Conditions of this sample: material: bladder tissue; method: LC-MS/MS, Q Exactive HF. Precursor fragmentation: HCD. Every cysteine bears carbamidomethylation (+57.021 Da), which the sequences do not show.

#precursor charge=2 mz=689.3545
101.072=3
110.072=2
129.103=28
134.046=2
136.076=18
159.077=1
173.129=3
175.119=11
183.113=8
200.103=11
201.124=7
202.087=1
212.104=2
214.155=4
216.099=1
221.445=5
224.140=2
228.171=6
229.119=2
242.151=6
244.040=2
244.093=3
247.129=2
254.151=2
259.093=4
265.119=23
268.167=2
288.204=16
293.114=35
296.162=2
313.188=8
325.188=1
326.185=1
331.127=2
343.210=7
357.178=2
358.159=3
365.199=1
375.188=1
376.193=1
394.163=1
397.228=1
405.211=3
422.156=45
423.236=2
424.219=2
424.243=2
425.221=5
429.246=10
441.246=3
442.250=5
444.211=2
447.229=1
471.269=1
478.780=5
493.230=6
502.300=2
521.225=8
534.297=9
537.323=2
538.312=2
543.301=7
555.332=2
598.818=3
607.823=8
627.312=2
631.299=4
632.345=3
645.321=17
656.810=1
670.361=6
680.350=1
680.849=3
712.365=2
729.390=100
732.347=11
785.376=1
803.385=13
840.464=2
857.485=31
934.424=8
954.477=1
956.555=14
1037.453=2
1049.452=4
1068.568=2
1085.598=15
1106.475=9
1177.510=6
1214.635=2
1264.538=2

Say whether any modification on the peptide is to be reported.
No, none to report.

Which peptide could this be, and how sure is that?
YEEVKPNLTER
Assignment confidence: 99%

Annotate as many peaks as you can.
175.119 [y1+], 405.211 [y3+], 729.390 [y6+], 365.199 [y6++], 857.485 [y7+], 429.246 [y7++], 956.555 [y8+], 478.780 [y8++], 1085.598 [y9+], 543.301 [y9++], 1214.635 [y10+], 607.823 [y10++], 293.114 [b2+], 422.156 [b3+], 521.225 [b4+], 712.365 [y6-NH3+], 840.464 [y7-NH3+], 1068.568 [y9-NH3+], 534.297 [y9-H2O++], 598.818 [y10-H2O++], 265.119 [a2+], 394.163 [a3+], 493.230 [a4+], 680.350 [precursor-H2O++], 680.849 [precursor-NH3++], 212.104 [internal-PN], 228.171 [internal-VK], 229.119 [internal-EV], 259.093 [internal-EE], 325.188 [internal-PNL], 358.159 [internal-EEV], 136.076 [immonium Y]
Another precursor seems to contribute: LSAGDMATCQPAR (2+), giving 201.124 [b2+], 343.210 [y3+], 444.211 [b5+], 471.269 [y4+], 631.299 [y5+], 732.347 [y6+], 803.385 [y7+], 934.424 [y8+], 1049.452 [y9+], 1106.475 [y10+], 1177.510 [y11+], 1264.538 [y12+]